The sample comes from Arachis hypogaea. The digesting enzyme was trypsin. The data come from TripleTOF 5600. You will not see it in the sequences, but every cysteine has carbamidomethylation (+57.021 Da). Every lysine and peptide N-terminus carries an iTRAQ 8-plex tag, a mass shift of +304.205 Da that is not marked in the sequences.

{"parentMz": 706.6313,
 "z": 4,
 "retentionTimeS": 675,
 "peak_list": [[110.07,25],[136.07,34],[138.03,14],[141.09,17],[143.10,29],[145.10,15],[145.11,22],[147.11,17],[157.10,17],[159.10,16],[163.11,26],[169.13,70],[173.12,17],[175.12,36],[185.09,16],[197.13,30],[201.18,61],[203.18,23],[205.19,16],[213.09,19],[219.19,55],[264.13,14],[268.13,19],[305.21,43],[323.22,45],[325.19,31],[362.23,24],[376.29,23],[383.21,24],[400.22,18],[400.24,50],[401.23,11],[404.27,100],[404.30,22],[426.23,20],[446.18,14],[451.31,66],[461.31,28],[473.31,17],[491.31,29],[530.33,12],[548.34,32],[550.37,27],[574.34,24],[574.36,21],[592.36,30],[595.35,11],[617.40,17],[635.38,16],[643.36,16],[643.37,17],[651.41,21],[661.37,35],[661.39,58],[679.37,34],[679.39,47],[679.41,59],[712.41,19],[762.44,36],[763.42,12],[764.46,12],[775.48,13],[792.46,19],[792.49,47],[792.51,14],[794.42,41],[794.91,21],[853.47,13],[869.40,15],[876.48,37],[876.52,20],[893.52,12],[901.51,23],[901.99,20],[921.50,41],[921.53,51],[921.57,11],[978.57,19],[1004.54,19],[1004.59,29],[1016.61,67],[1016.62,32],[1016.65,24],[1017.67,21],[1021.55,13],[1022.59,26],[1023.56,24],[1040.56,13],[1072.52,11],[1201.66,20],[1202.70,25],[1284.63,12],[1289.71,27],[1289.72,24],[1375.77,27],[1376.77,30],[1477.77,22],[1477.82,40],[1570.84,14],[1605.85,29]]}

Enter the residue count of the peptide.
21 residues.

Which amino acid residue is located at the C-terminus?
Residue: arginine (R).

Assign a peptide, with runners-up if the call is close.
VSTSIETPVQTSSGEPSKPQR
Match confidence: 0.99
Next best: n/a

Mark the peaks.
175.12 is y1, 325.19 is int(PVQ), 376.29 is a1, 383.21 is y3-NH3, 404.27 is b1, 473.31 is b2-H2O, 491.31 is b2, 574.34 is b3-H2O, 592.36 is b3, 661.39 is b4-H2O, 679.39 is b4, 792.49 is b5, 794.42 is y12-H2O(2+), 794.91 is y12-NH3(2+), 893.52 is a6, 921.53 is b6, 1004.54 is b7-H2O, 1016.62 is y6, 1022.59 is b7, 1202.70 is y8, 1289.71 is y9, 1376.77 is y10, 1477.77 is y11, 1605.85 is y12